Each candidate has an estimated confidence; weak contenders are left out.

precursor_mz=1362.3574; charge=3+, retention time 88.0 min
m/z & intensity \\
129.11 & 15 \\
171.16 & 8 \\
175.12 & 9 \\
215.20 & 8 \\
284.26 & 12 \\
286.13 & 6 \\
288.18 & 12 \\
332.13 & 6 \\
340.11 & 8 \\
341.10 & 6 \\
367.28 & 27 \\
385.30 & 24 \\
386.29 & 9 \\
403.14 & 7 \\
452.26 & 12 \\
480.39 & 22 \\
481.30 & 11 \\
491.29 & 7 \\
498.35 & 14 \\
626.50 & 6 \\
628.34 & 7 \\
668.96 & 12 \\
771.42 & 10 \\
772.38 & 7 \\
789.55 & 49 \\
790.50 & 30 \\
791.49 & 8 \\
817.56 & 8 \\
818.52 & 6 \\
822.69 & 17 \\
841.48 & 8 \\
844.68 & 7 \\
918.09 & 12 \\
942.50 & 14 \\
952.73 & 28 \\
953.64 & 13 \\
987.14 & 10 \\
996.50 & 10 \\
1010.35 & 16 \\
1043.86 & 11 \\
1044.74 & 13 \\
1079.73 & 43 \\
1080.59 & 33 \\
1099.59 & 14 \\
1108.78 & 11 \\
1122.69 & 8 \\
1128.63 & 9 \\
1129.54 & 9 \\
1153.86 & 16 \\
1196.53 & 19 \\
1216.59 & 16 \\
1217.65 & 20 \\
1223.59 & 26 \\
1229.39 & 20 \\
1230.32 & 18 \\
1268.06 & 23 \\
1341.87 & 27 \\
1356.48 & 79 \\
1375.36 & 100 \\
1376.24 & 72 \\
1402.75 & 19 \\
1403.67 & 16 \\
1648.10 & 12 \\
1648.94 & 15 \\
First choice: GILTLKYPIEHGIVTNWDDM(+15.99)EKIWHHTFYNELR
Reliability: 75%
Next best: GILTLKYPIEH(+15.99)GIVTNWDDMEKIWHHTFYNELR (20%); GILTLKYPIEHGIVTNW(+15.99)DDMEKIWHHTFYNELR (5%)
Measured neutral mass: 4084.050 Da
Ions assigned, taking the likeliest candidate:
ion	m/z
b2	171.16
y1	175.12
b3	284.26
y2	288.18
b4-H2O	367.28
b4	385.30
b5-H2O	480.39
b5	498.35
b6	626.50
b7	789.55
b7+i	790.50
y18^3	817.56
y12^2	822.69
y6	841.48
y7	942.50
y8	1079.73
y8+i	1080.59
y26^3	1099.59
b10	1128.63
y9	1216.59
precursor-H2O^3	1356.48
y10	1402.75
y10+i	1403.67
y26^2	1648.94

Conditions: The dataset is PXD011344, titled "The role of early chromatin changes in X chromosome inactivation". In terms of species, the sample is from Mus musculus. Conditions of this sample: strain: TX1072 female embryonic stem cell line or derived clone; material: embryonic stem cell nuclear extract; extract: anti-FLAG immunoprecipitation, on-bead digest. Proteolytic enzyme: trypsin. Instrument = Orbitrap Fusion; fragmentation = HCD. Fragment masses are of low resolution, good to about 0.5 m/z.